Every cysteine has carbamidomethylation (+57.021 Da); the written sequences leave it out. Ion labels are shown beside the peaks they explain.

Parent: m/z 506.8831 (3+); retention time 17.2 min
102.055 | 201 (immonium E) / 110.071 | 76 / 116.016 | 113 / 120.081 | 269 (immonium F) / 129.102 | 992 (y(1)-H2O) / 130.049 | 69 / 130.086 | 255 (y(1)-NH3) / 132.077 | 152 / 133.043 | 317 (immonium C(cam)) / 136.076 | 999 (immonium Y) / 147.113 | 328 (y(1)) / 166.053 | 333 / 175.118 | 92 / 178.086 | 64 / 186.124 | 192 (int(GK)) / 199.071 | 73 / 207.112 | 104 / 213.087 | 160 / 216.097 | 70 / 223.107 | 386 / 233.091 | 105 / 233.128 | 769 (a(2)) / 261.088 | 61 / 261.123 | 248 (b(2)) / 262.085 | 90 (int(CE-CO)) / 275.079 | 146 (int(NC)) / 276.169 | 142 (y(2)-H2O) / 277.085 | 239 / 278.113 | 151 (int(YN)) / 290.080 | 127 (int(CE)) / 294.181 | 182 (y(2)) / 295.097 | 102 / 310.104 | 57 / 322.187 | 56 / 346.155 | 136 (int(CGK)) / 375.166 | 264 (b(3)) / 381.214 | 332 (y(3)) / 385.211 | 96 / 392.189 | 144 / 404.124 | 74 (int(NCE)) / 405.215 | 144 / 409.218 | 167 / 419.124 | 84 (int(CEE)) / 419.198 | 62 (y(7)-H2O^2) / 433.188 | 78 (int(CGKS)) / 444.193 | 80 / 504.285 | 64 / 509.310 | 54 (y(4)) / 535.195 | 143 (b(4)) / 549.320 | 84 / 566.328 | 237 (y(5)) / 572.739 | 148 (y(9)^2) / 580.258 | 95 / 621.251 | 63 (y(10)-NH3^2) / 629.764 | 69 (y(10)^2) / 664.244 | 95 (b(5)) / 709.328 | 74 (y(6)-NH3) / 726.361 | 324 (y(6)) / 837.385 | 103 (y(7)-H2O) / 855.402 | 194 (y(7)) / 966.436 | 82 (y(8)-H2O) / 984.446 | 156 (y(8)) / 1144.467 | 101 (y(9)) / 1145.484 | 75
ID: PYNCEECGKSFK (very strong, 99%)
Mods: only the fixed ones | Molecular formula: C64H95N17O22S2 | Calculated monoisotopic mass: 1517.6279 Da | Intensity explained: 72% | Cleavages seen: 10 of 11 | Measured neutral mass: 1517.627 Da

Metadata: Fragmentation technique: HCD. These are synthetic peptides, not a digest.